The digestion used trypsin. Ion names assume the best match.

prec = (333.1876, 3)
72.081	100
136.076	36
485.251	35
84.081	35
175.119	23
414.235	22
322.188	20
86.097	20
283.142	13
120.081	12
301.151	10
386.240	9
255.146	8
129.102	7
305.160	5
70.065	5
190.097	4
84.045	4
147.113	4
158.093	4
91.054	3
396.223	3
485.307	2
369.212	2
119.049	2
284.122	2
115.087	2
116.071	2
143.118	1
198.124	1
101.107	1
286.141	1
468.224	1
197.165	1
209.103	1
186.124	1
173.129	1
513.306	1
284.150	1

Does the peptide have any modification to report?
Modifications to report: none.

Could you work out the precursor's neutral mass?
996.541 Da, calculated as (m/z − 1.00728) × 3.

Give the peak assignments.
175.12 is y(1), 322.19 is y(2), 485.25 is y(3), 186.12 is b(2), 301.15 is b(3), 414.24 is b(4), 513.31 is b(5), 158.09 is y(1)-NH3, 305.16 is y(2)-NH3, 468.22 is y(3)-NH3, 284.15 is y(4)-NH3^2, 283.14 is b(3)-H2O, 284.12 is b(3)-NH3, 396.22 is b(4)-H2O, 101.11 is a(1), 386.24 is a(4), 485.31 is a(5), 286.14 is internal GDL, 72.08 is V immonium, 84.08 is K-NH3 immonium, 86.10 is L/I immonium, 120.08 is F immonium, 136.08 is Y immonium

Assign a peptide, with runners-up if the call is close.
{"KGDLVYFR": "99%"}

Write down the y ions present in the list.
y1, y2 and y3.

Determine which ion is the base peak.
The ion at m/z 72.081 is V immonium, corresponding to the immonium ion of valine.

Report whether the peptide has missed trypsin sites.
n = 1; after K1.

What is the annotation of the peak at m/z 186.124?
m/z 186.124: b(2), the first 2 residues (KG), charge 1+.